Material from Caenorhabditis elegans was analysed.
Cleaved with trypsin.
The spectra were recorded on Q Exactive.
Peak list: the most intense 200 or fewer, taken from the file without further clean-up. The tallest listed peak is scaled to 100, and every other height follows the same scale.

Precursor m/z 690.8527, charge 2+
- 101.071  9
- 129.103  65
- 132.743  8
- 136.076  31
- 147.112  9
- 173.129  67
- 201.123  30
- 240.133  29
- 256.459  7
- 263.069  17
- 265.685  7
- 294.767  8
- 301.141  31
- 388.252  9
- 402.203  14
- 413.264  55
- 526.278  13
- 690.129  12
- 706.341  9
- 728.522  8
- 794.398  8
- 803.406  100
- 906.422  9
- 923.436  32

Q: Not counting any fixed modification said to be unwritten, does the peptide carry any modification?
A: No, none.

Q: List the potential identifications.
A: SIEKEFSGDLQK
Certainty: almost certain

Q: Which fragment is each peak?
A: immonium Q = 101.071; y1-H2O = 129.103; y1 = 147.112; a2 = 173.129; b2 = 201.123; y3 = 388.252; b7-H2O++ = 402.203; y9++ = 526.278; y7 = 794.398; y8-NH3 = 906.422; y8 = 923.436

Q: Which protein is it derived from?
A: Annexin (nex-1, G5EEA8), residues 222 to 233.

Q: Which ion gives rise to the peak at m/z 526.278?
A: m/z 526.278, ion y9++, the last 9 residues (KEFSGDLQK), charge 2+.

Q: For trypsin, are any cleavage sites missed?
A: 1, on the C-terminal side of K4.